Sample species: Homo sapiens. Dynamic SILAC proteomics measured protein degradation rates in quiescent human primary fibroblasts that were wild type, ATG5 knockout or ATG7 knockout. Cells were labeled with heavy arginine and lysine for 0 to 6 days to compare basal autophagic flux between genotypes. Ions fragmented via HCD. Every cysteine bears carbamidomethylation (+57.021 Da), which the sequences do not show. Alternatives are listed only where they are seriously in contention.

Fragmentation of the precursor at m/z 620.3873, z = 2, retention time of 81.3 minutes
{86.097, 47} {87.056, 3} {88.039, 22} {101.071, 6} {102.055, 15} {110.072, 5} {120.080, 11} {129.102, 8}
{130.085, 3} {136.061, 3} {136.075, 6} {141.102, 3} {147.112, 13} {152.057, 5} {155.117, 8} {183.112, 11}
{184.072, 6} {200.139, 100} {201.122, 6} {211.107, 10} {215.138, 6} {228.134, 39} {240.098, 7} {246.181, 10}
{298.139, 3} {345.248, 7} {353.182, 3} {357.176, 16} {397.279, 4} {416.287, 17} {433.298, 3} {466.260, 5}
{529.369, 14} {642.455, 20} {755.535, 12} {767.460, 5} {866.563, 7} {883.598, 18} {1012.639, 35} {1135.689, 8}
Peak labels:
147.11 → y1 +K
246.18 → y2 +V
345.25 → y3 +V
416.29 → y4 +A
529.37 → y5 +L
642.46 → y6 +L
755.54 → y7 +L
883.60 → y8 +Q
1012.64 → y9 +E
228.13 → b2 +NL
357.18 → b3 +E
129.10 → y1-H2O
130.09 → y1-NH3
866.56 → y8-NH3
211.11 → b2-NH3
87.06 → a1
200.14 → a2
397.28 → internal LLAV
86.10 → imm L/I
101.07 → imm Q
102.06 → imm E
Sequence: NLEQLLLAVVK (confident)
Modified residues: none
Chemical formula: C57H102N14O16
Mass error: +0.2 ppm
Source protein: Annexin A5 (ANXA5, P08758)
Location: 232-242
Observed mass: 1238.760 Da